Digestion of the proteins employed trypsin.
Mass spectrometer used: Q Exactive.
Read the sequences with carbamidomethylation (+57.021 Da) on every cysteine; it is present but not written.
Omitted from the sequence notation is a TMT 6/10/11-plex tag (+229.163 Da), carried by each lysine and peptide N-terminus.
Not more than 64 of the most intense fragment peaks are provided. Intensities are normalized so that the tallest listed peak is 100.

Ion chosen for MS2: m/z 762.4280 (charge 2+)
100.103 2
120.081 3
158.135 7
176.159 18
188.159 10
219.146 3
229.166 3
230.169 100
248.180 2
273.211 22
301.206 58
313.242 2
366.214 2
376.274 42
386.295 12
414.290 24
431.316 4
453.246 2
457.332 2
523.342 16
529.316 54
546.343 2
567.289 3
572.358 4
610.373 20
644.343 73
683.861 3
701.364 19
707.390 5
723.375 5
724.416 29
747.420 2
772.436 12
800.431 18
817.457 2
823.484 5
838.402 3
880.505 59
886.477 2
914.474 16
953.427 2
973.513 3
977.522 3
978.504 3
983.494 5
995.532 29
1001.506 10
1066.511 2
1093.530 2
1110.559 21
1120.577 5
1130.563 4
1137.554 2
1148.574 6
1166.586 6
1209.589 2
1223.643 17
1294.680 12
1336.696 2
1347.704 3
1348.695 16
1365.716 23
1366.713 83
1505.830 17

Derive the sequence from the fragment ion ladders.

Precursor m/z 762.4280, charge 2+, neutral mass 1522.841 Da.

y series, read from the C-terminus, starting from water plus a proton (19.018):
y1 376.274: +357.256 = K(+229.16)
y2 523.342: +147.068 = F
y3 610.373: +87.031 = S
y4 724.416: +114.043 = N
y5 823.484: +99.068 = V
y6 880.505: +57.021 = G
y7 995.532: +115.027 = D
y8 1110.559: +115.027 = D
y9 1223.643: +113.084 = L/I
The gap from the last y ion to the whole peptide (MH+) is 300.21, which corresponds to A with the terminal +229.16

b-ion ladder, read starting at the N-terminus, from a single proton (1.007):
b1 301.206: +300.199 = A with the terminal +229.16
b2 414.290: +113.084 = L/I
b3 529.316: +115.026 = D
b4 644.343: +115.027 = D
b5 701.364: +57.021 = G
b6 800.431: +99.067 = V
b7 914.474: +114.043 = N
b8 1001.506: +87.032 = S
b9 1148.574: +147.068 = F
Step from the final b ion to the whole peptide (MH+ - H2O): 357.26 = K(+229.16)

Matched peptide: AIDDGVNSFK. Calculated mass: 1522.840 Da. The mass differences alone cannot distinguish L from I.

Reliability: 0.99
Fragment annotation: 120.08 [immonium F], 230.17 [whole tag], 273.21 [a1+], 301.21 [b1+], 376.27 [y1+], 386.30 [a2+], 414.29 [b2+], 523.34 [y2+], 529.32 [b3+], 610.37 [y3+], 644.34 [b4+], 701.36 [b5+], 707.39 [y4-NH3+], 724.42 [y4+], 772.44 [a6+], 800.43 [b6+], 823.48 [y5+], 880.51 [y6+], 886.48 [a7+], 914.47 [b7+], 973.51 [a8+], 977.52 [y7-H2O+], 978.50 [y7-NH3+], 983.49 [b8-H2O+], 995.53 [y7+], 1001.51 [b8+], 1093.53 [y8-NH3+], 1110.56 [y8+], 1120.58 [a9+], 1130.56 [b9-H2O+], 1148.57 [b9+], 1223.64 [y9+]